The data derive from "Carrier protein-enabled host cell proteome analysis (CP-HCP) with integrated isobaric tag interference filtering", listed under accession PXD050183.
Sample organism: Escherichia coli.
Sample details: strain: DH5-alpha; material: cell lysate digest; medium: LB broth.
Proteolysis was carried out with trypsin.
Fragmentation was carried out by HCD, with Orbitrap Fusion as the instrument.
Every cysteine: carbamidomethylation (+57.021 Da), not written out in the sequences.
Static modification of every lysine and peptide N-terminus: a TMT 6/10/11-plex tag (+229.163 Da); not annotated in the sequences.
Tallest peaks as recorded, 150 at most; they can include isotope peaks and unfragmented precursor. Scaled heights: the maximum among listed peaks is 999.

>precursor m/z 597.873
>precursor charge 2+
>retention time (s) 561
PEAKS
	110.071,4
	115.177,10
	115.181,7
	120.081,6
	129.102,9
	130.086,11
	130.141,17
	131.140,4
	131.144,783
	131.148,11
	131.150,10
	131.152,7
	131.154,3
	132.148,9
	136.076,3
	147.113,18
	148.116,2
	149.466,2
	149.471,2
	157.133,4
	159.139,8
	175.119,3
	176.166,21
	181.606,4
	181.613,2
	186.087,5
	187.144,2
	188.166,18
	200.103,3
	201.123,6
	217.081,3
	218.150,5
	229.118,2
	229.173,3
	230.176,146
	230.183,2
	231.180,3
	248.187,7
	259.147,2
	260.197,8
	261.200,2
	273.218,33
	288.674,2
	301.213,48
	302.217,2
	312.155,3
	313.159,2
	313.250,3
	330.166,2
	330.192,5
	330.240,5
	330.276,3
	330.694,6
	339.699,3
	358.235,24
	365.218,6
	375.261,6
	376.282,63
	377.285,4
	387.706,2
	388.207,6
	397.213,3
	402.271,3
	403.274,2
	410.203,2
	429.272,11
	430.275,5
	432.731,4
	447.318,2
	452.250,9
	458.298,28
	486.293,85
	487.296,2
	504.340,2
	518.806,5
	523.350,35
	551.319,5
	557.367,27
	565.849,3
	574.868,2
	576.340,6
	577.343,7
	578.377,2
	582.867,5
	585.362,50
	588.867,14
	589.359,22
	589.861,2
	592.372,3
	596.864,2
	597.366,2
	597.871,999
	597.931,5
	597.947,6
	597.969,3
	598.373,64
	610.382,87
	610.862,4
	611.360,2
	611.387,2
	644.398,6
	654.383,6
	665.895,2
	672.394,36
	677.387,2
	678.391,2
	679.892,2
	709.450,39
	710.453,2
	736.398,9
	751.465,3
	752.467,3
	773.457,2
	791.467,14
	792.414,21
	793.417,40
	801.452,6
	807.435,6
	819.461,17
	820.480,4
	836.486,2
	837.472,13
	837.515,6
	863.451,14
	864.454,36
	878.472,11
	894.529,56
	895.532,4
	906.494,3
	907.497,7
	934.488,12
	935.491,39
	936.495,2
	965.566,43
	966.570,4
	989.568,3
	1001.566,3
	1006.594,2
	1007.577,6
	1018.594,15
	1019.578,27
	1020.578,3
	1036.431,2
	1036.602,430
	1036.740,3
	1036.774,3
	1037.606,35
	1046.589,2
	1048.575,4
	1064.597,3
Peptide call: AGQVSFK, almost certain
Modified residues: only the fixed ones
Matched intensity: 65%
Bond coverage: 6 of 6
From protein: Glucosamine-6-phosphate deaminase (nagB, P0A760)
Position in protein: 58-64
Taxon: Escherichia coli
Residues the ladder does not order: none
Ions assigned:
376.282  y1
523.350  y2
610.382  y3
709.450  y4
837.515  y5
894.529  y6
301.213  b1
358.235  b2
486.293  b3
585.362  b4
672.394  b5
819.461  b6
592.372  y3-H2O
820.480  y5-NH3
654.383  b5-H2O
801.452  b6-H2O
273.218  a1
330.240  a2
458.298  a3
557.367  a4
644.398  a5
791.467  a6
588.867  prec-H2O 2+
589.359  prec-NH3 2+
597.871  prec 2+
120.081  imm F
130.141  reporter ion
131.140  reporter ion
131.144  reporter ion
131.148  reporter ion
131.150  reporter ion
131.152  reporter ion
302.217  b1 isotope
377.285  y1 isotope
487.296  b3 isotope
589.861  prec-NH3 2+ isotope
611.387  y3 isotope
710.453  y4 isotope
895.532  y6 isotope